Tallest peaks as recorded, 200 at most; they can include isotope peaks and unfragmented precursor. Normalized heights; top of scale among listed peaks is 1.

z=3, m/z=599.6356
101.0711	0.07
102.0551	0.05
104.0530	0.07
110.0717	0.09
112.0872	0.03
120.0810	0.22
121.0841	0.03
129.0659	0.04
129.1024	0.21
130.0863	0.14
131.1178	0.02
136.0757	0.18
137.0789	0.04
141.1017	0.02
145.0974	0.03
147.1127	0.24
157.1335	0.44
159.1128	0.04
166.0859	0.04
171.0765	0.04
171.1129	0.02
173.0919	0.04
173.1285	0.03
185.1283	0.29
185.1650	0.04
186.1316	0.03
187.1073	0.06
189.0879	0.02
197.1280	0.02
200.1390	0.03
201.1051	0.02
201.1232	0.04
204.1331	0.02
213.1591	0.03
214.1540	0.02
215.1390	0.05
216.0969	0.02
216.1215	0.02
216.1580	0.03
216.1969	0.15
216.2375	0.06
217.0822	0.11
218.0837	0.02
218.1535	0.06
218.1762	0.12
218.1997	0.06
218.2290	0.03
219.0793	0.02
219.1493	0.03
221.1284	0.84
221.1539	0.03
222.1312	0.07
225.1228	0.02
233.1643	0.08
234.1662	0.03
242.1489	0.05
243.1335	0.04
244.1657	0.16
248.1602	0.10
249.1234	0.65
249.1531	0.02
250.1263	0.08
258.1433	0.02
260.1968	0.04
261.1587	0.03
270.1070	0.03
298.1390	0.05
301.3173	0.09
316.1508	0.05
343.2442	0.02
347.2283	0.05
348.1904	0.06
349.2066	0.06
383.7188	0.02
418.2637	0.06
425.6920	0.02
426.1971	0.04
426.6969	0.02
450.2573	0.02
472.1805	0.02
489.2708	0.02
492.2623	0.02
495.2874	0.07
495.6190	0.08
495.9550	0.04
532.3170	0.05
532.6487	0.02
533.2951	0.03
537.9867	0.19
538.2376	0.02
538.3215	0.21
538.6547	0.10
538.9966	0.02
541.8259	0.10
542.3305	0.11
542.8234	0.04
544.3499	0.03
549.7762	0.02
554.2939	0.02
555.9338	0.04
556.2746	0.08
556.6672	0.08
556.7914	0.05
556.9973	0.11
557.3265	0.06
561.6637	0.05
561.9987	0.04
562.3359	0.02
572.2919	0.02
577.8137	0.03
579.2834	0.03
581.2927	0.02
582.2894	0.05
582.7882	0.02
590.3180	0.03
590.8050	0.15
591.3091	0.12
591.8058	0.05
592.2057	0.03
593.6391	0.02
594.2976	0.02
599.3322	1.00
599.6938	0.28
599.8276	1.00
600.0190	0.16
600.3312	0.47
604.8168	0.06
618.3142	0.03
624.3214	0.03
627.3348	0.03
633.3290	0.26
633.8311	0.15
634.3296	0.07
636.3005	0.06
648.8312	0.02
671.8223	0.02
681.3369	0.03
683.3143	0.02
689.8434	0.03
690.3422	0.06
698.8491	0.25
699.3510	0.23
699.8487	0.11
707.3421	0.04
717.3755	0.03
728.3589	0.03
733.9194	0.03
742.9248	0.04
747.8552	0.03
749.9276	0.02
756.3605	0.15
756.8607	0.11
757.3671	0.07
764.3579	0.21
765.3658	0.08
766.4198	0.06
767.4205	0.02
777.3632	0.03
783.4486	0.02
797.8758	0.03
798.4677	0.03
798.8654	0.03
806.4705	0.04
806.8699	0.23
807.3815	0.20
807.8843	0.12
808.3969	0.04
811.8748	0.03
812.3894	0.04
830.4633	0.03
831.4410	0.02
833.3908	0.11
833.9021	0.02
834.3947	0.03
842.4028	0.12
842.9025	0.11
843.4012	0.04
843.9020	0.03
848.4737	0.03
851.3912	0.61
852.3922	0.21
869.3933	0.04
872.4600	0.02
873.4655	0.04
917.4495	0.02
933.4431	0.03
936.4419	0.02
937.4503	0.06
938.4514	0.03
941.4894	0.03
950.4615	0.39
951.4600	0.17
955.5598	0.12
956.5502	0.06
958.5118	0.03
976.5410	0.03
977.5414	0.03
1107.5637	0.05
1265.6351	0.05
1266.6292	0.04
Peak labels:
mz,ion
101.0711,imm(Q)
102.0551,imm(E)
104.0530,imm(M)
112.0872,imm(R-NH3)
129.1024,y1-H2O+
130.0863,y1-NH3+
147.1127,y1+
157.1335,a2+
185.1283,b2+
186.1316,b2+ isotope
248.1602,y2+
349.2066,y3+
450.2573,y4+
554.2939,y9++
604.8168,y10++
624.3214,y11-H2O++
633.3290,y11++
633.8311,y11++ isotope
634.3296,y11++ 2nd isotope
689.8434,y12-H2O++
690.3422,y12-NH3++
698.8491,y12++
699.3510,y12++ isotope
699.8487,y12++ 2nd isotope
747.8552,y13-NH3++
756.3605,y13++
756.8607,y13++ isotope
757.3671,y13++ 2nd isotope
797.8758,y14-H2O++
830.4633,y7-H2O+
833.3908,y15-H2O++
842.4028,y15++
842.9025,y15++ isotope
843.4012,y15++ 2nd isotope
843.9020,y15++ 3rd isotope
848.4737,y7+
976.5410,y8+
977.5414,y8+ isotope
1107.5637,y9+
1265.6351,y11+
1266.6292,y11+ isotope
Leading candidate: LATDMGTMQERITTTK
Conf.: very strong
Mods: none; Monoisotopic mass: 1795.8808 Da; Precursor mass error: +2.3 ppm; Explained intensity: 23%; Backbone bonds with an ion: 13 of 15; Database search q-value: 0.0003; Protein's organism: Mus musculus; Specificity: one end was not made by the enzyme

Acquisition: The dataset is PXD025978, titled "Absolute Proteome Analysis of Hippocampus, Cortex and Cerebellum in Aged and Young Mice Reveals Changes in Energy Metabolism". Species: Mus musculus. Conditions of this sample: strain: C57BL/10J; extract: SDS lysate, MED FASP LysC and trypsin digest. Digestion: trypsin. How were the spectra acquired? On Q Exactive HF, using HCD.